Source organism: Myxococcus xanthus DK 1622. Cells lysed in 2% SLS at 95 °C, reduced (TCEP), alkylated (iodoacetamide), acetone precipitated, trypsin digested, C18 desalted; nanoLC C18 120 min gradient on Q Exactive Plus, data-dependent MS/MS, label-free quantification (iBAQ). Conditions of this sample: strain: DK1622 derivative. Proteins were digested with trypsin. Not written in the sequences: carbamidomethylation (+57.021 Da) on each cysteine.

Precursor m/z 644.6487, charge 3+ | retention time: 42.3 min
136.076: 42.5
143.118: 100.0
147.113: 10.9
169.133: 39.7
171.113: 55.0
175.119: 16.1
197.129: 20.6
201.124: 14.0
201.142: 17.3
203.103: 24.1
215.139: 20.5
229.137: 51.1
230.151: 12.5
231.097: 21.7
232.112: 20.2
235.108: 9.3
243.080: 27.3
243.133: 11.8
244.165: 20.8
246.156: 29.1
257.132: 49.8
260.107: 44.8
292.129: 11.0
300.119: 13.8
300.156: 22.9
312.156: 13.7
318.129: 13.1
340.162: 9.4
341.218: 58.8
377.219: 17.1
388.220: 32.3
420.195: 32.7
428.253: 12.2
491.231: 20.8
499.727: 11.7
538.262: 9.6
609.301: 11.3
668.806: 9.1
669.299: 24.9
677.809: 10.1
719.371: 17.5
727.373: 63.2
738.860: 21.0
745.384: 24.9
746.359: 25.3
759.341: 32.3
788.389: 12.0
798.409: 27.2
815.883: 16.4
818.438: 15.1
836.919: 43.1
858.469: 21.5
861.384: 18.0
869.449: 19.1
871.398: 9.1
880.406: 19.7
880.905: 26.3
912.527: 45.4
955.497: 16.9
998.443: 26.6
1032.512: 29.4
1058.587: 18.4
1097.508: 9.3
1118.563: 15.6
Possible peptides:
  VCPVDGSVYHVYQSPPK	99%
Formula: C87H130N22O26S; Explained intensity: 27%; Backbone bonds with an ion: 11 of 16; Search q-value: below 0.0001; Precursor neutral mass: 1930.924 Da; Stretches of unproven order: V1-C2, D5-V8, Y12-Q13
Peak assignments:
- immonium Y, 136.076
- y(1)+, 147.113
- y(3)++, 171.113
- a(2)+, 232.112
- y(2)+, 244.165
- b(2)+, 260.107
- internal PVD, 312.156
- y(3)+, 341.218
- y(4)+, 428.253
- y(6)+, 719.371
- y(13)++, 738.860
- y(14)++, 788.389
- y(7)+, 818.438
- y(15)++, 836.919
- y(8)+, 955.497
- y(9)+, 1118.563
Looks chimeric with: TESLLEQAAAQK (2+), giving b(2)+ 231.097, b(3)+ 318.129, y(7)+ 745.384, y(8)+ 858.469, y(10)+ 1058.587